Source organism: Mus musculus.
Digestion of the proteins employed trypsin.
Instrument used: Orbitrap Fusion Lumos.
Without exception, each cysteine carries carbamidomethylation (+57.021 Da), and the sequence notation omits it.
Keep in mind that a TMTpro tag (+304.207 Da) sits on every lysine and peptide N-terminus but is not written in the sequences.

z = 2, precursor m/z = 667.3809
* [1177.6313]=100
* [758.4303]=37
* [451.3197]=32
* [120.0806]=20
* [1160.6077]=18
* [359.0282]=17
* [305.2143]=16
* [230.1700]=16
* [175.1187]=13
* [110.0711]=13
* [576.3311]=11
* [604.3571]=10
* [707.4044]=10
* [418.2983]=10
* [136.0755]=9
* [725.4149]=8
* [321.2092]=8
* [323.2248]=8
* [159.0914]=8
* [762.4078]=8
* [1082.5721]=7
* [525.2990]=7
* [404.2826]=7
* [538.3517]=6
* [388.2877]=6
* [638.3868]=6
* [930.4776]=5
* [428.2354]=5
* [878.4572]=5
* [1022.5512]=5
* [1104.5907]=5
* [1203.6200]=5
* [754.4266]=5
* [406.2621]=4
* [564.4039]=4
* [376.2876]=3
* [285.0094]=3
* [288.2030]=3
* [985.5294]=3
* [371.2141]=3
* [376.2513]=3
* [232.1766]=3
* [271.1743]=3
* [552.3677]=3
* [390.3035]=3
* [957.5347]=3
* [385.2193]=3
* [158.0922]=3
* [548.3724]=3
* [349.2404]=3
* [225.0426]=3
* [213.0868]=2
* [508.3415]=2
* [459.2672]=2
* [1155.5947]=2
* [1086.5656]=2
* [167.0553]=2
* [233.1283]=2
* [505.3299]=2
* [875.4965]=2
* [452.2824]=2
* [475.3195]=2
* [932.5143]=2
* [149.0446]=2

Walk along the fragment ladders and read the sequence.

Given a precursor m/z of 667.3809 and a charge of 2+, the neutral mass equals 1332.747 Da.

Here is the y series, read from the C-terminus and starting from water plus a proton (19.018):
y1 175.1187: +156.1009 = R
y2 288.2030: +113.0843 = L/I
y4 459.2672: +171.0642 = maybe G + N; order not shown
y6 758.4303: +299.1631 = maybe L/I + W; order not shown
y8 930.4776: +172.0473 = maybe D + G; order not shown
End of the y ladder to MH+: 403.28 = V with the terminal +304.21

b ladder (N-terminus first), start = proton (1.007):
b1 404.2826: +403.2753 = V with the terminal +304.21
b3 576.3311: +172.0485 = maybe D + G; order not shown
b4 762.4078: +186.0767 = W
b5 875.4965: +113.0887 = L/I
b6 932.5143: +57.0178 = G
Going from the last b ion to the whole peptide (MH+ minus water): 383.23 = a gap, left open

Across the two ladders, b 932.5143 to the complement of y 288.2030: 114.04 = N

The steps fix V<172.0485>WLGNLR, where a mass stands for residues that they leave open. Leu and Ile weigh the same, so both are written L.

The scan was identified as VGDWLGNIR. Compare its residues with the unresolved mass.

The gap of 172.0485 is GD, calculated 172.048.
The peptide's calculated mass is 1332.747 Da.

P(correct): 0.99
What each peak is: [(175.12, "y_1"), (288.20, "y_2"), (459.27, "y_4"), (758.43, "y_6"), (930.48, "y_8"), (404.28, "b_1"), (576.33, "b_3"), (762.41, "b_4"), (875.50, "b_5"), (932.51, "b_6"), (158.09, "y_1-NH3"), (271.17, "y_2-NH3"), (385.22, "y_3-NH3"), (376.29, "a_1"), (159.09, "immonium W"), (305.21, "whole tag")]